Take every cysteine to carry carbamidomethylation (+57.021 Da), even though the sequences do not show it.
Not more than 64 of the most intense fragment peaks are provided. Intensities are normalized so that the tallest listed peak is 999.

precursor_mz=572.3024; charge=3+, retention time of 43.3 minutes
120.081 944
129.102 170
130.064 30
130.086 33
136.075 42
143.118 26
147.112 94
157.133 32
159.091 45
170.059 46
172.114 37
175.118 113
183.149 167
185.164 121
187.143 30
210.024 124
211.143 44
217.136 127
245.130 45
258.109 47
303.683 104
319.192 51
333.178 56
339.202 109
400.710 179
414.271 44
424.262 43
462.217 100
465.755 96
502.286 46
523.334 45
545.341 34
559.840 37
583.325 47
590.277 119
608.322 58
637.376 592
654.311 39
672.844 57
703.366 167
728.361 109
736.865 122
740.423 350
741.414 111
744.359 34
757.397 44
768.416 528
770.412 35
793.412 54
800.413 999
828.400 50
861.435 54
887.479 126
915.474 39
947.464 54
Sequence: GRPIVNMFPLQEGEK (99%)
Modifications: none; Chemical formula: C76H123N21O22S; Error: -1.1 ppm; From protein: DNA gyrase subunit A (gyrA, A0A8I1AMJ8); Protein positions: 625-639; Measured neutral mass: 1713.885 Da; Order not shown by the fragments: G1-I4, G13-E14
Peak labels:
y1	147.112
y3	333.178
y4	462.217
y5	590.277
y6	703.366
y7	800.413
y7^2+	400.710
b4	424.262
b5	523.334
b6	637.376
b6^2+	319.192
b7	768.416
y1-H2O	129.102
y1-NH3	130.086
a7	740.423
internal PI-CO	183.149
internal PI	211.143
internal FP	245.130
internal QE	258.109
internal PLQ	339.202
internal PLQEGE	654.311
imm F	120.081

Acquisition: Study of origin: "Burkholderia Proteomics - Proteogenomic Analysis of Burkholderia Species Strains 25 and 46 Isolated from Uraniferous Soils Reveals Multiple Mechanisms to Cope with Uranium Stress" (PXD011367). The sample originates from Burkholderia sp. H5.7(2011). Recorded for this sample: strain: SRS-46; genome: SAMN08567954; material: cells; treatment: untreated (no uranium); dose: 0 µM uranium; time: 1 day; medium: 4 M medium with 0.04% yeast extract. Proteins were subjected to digestion with trypsin. Which instrument? Q Exactive.